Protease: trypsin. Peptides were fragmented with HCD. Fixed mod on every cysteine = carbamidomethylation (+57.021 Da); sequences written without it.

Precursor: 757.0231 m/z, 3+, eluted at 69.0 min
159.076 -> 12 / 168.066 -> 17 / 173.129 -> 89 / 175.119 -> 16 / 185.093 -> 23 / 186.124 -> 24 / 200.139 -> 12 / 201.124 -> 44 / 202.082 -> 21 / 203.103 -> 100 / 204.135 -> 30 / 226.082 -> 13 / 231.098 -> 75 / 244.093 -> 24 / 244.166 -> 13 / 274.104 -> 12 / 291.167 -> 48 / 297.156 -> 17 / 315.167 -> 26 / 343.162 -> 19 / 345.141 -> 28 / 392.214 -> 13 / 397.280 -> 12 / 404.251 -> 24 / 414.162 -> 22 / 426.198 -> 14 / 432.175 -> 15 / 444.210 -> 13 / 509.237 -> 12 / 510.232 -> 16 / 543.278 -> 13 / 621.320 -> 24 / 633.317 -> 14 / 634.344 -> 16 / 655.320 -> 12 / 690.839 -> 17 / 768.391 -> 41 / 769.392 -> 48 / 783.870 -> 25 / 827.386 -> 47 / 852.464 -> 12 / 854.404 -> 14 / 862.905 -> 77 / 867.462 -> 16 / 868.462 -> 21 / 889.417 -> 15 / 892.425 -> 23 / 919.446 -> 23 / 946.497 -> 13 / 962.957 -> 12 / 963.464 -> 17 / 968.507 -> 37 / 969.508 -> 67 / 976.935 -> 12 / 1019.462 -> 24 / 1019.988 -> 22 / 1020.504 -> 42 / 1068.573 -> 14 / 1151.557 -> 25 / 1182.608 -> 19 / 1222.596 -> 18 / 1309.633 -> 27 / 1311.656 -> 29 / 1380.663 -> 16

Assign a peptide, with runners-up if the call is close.
TENSLASGEASAMKEETELSGK 0.99

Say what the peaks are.
159.076 [int. AS], 173.129 [int. SL-CO], 186.124 [y2-H2O], 201.124 [int. SL], 202.082 [int. NS], 203.103 [a2], 204.135 [y2], 226.082 [int. EN-H2O], 231.098 [b2], 244.093 [int. EN], 274.104 [int. SGE], 291.167 [y3], 297.156 [int. NSL-H2O], 315.167 [int. NSL], 345.141 [b3], 404.251 [y4], 414.162 [b4-H2O], 432.175 [b4], 444.210 [int. ENSL], 634.344 [y6], 655.320 [y12²⁺], 690.839 [y13²⁺], 783.870 [y15²⁺], 827.386 [y16²⁺], 862.905 [y17²⁺], 892.425 [y8], 919.446 [y18²⁺], 962.957 [y19²⁺], 963.464 [y19²⁺+i], 1019.988 [y20²⁺], 1151.557 [y10], 1222.596 [y11], 1309.633 [y12], 1380.663 [y13]

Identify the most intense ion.
Ion a2 is the peak at m/z 203.103: the first 2 residues (TE), charge 1+, minus CO.

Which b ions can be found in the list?
b2, b3 and b4.